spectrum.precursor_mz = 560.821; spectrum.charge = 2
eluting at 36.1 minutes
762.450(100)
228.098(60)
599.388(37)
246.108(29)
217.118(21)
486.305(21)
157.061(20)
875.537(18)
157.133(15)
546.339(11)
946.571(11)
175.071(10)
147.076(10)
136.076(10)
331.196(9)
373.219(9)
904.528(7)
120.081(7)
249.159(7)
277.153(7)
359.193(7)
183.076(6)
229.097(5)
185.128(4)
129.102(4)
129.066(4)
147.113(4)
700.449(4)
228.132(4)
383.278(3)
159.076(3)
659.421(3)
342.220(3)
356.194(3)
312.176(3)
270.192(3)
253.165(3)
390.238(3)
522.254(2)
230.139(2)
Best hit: SSAIYLLRPT (prob. 99%)
Formula: C51H85N13O15; Calculated monoisotopic mass: 1119.6288 Da; Share of listed intensity explained: 90%; Specificity: one end was not made by the enzyme
Labelled peaks: Imm-Y at 136.076; a2 at 147.076; b2-H2O at 157.061; internal AI-CO at 157.133; internal SA at 159.076; b2 at 175.071; internal AI at 185.128; y2 at 217.118; b3-H2O at 228.098; b3 at 246.108; internal IY-CO at 249.159; internal LR at 270.192; internal IY at 277.153; a4 at 331.196; y3-NH3 at 356.194; b4 at 359.193; y3 at 373.219; internal LLR at 383.278; internal IYL at 390.238; y4 at 486.305; b5 at 522.254; internal YLLR at 546.339; y5 at 599.388; y6 at 762.450; y7 at 875.537; b8 at 904.528; y8 at 946.571

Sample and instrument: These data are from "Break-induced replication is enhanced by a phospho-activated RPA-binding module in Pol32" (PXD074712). Organisms in this study: Escherichia coli and Saccharomyces cerevisiae. Conditions of this sample: material: recombinant Trx-Pol32 RBM (aa 248-264) fusion protein expressed in E. coli; treatment: in vitro kinase reaction with TAP-tagged Cdc7. The protease used was trypsin. Mass spectrometer: Orbitrap Exploris 480. Fragmentation method: HCD.